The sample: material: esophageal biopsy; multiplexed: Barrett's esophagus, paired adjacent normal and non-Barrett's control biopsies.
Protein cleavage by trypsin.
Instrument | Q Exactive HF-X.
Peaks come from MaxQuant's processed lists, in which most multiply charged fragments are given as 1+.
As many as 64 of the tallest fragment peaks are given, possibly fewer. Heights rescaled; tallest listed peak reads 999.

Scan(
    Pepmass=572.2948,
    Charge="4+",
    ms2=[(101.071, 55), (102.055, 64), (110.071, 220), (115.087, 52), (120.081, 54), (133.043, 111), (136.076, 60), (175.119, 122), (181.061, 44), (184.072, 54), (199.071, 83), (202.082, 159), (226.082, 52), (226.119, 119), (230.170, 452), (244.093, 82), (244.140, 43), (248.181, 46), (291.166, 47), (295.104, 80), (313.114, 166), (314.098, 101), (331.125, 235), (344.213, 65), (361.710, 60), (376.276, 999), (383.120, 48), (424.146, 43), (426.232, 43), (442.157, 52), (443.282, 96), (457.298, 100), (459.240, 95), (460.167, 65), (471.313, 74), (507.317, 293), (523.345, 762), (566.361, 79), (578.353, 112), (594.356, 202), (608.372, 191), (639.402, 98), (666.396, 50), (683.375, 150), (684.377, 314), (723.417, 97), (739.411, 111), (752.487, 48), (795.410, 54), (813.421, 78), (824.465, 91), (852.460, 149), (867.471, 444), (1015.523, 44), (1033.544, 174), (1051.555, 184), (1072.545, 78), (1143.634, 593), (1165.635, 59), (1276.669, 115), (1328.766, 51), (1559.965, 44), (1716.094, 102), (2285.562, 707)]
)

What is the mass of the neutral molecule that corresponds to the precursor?
The neutral mass is 2285.150 Da, from (m/z − 1.00728) × 4.

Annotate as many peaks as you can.
376.28: y1, 507.32: y2, 578.35: y3, 471.31: b2, 608.37: b3, 739.41: b4, 867.47: b5, 1051.56: b7, 1276.67: b9, 1033.54: b7-H2O, 101.07: immonium Q, 110.07: immonium H, 133.04: immonium C(cam), 230.17: whole tag

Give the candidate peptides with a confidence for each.
(+229.16)-IQHMQPSPQAC(+57.02)NSAMK(+229.16)
P(correct): 0.99
Other candidates: nothing close

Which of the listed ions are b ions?
b2, b3, b4, b5, b7 and b9.